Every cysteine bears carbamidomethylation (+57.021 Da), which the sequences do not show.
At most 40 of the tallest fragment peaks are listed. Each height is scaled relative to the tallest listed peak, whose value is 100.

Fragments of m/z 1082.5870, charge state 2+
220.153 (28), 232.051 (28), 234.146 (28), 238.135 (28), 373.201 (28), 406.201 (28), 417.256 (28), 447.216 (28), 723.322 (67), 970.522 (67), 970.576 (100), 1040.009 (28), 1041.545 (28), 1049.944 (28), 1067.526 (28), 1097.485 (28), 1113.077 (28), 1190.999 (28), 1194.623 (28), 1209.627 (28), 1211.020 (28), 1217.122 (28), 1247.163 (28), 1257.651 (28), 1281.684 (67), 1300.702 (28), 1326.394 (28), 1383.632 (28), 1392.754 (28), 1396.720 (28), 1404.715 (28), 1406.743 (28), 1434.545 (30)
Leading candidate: YLHIIKDSPVYPIIYDSK - 60%
Fragment annotation:
| m/z | ion |
|---|---|
| 234.146 | y2 |
| 970.522 | b8 |
| 1194.623 | y10 |
| 1281.684 | y11 |
| 1396.720 | y12 |

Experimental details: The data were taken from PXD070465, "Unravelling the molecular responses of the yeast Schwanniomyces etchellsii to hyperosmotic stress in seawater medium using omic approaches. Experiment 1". Digested with trypsin. Analysis was carried out on TripleTOF 6600+.